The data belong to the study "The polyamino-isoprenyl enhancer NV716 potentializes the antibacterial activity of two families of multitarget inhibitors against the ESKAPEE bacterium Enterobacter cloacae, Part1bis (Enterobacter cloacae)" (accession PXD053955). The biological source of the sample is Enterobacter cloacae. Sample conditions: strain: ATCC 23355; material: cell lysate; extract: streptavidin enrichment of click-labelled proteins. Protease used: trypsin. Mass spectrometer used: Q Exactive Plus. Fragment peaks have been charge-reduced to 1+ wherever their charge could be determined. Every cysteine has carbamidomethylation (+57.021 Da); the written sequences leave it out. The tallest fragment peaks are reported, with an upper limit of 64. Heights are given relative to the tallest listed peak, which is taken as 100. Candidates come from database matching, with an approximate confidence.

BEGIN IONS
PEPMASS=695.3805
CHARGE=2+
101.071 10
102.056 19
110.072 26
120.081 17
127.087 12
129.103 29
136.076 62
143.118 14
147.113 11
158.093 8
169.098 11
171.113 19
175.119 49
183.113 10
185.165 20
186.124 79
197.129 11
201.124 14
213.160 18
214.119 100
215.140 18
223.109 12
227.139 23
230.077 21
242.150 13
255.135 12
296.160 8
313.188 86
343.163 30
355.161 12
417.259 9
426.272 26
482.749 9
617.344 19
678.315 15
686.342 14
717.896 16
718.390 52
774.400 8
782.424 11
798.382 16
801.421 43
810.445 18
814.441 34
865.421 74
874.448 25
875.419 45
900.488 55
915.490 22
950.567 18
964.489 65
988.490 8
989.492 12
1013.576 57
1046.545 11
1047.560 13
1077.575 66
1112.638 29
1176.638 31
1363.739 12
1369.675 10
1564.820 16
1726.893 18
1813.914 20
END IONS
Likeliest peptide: NVVLVM[Oxidation]TTNAGVR (0.99)
Mods: oxidation on M6; Theoretical neutral mass: 1388.7446 Da; Precursor error: +1.3 ppm; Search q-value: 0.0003; Precursor neutral mass: 1388.746 Da
Fragment annotation: 158.093 y1-NH3 | 175.119 y1 | 185.165 int. VL-CO | 186.124 a2 | 213.160 int. VL | 214.119 b2 | 296.160 b3-NH3 | 313.188 b3 | 426.272 b4 | 482.749 y9²⁺ | 617.344 y6 | 718.390 y7 | 801.421 y8-CH4SO | 865.421 y8 | 900.488 y9-CH4SO | 964.489 y9 | 1013.576 y10-CH4SO | 1077.575 y10 | 1112.638 y11-CH4SO | 1176.638 y11